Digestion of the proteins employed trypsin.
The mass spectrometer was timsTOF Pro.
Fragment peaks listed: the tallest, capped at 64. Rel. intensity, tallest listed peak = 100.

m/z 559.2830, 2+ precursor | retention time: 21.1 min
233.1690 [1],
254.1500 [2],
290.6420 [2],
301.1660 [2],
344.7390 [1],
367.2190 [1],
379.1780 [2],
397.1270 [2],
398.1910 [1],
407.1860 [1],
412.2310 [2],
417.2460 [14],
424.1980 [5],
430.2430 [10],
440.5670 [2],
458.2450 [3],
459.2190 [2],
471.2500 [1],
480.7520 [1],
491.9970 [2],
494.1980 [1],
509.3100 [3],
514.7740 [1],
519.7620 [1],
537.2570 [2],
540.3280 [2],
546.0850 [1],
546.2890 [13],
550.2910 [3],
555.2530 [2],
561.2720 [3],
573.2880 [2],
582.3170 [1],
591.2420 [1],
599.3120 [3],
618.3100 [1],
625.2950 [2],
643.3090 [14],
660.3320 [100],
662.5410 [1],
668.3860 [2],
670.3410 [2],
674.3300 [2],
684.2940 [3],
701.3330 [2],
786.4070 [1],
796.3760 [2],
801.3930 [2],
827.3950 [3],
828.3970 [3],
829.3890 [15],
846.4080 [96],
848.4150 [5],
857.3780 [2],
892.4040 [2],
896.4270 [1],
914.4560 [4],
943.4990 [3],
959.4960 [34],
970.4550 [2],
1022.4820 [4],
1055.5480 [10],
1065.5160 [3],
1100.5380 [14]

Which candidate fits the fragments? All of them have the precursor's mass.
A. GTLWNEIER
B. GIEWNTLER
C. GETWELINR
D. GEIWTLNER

Best fit: A
The matched b and y ions number 7 for A, 2 for B, 0 for C and 0 for D.

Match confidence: firm, 99%
Peaks accounted for:
  660.3320 y5
  846.4080 y6
  959.4960 y7
  829.3890 y6-NH3
  417.2460 y3
  643.3090 y5-NH3
  546.2890 y4
  430.2430 a4
  828.3970 y6-H2O
  684.2940 b6-NH3
  458.2450 b4
  555.2530 b5-NH3
  701.3330 b6
  254.1500 b3-H2O
  471.2500 y7-H2O++